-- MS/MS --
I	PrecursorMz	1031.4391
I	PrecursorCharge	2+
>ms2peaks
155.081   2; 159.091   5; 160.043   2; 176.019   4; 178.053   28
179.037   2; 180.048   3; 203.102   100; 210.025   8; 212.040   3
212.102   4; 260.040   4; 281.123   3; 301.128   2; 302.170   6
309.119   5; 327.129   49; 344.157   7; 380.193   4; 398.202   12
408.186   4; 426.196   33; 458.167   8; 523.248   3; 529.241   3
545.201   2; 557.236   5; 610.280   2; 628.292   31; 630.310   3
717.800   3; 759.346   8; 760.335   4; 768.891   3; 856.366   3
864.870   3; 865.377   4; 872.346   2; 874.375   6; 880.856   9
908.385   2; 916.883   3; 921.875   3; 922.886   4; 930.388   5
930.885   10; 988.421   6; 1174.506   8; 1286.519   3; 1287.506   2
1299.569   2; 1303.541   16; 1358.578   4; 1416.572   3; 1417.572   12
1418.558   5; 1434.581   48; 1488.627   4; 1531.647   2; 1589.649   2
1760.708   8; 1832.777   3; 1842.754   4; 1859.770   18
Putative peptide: KKDEEEDNWEMPGGDVPS
Assignment confidence: 99%
Mods: none | Elemental formula: C86H128N22O35S | Calculated monoisotopic mass: 2060.8633 Da | Error: +0.2 ppm | Backbone bonds with an ion: 10 of 17 | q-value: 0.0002 | Measured neutral mass: 2060.864 Da | Order not shown by the fragments: K1-E5, G13-D15, P17-S18
Assigned peaks: y2+ at 203.10; y3+ at 302.17; y7+ at 628.29; b5+ at 630.31; b6+ at 759.35; b7+ at 874.38; b8+ at 988.42; b9+ at 1174.51; b10+ at 1303.54; b11+ at 1434.58; b11++ at 717.80; b12+ at 1531.65; b15+ at 1760.71; b15++ at 880.86; b16+ at 1859.77; b16++ at 930.39; y7-H2O+ at 610.28; b7-H2O+ at 856.37; b10-NH3+ at 1286.52; b11-H2O+ at 1416.57; b15-NH3++ at 872.35; b16-NH3+ at 1842.75; b16-NH3++ at 921.88; PG internal at 155.08; PGG internal at 212.10; NW internal at 301.13; PGGD internal at 327.13; PGGDV internal at 426.20; PGGDVP internal at 523.25; EDNW internal at 545.20; imm W at 159.09; b16++ M+1 at 930.89

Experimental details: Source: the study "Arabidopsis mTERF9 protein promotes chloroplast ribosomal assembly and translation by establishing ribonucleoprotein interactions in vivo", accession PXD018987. Sampled organism(s): Arabidopsis thaliana. Digested with trypsin. Instrument | Q Exactive.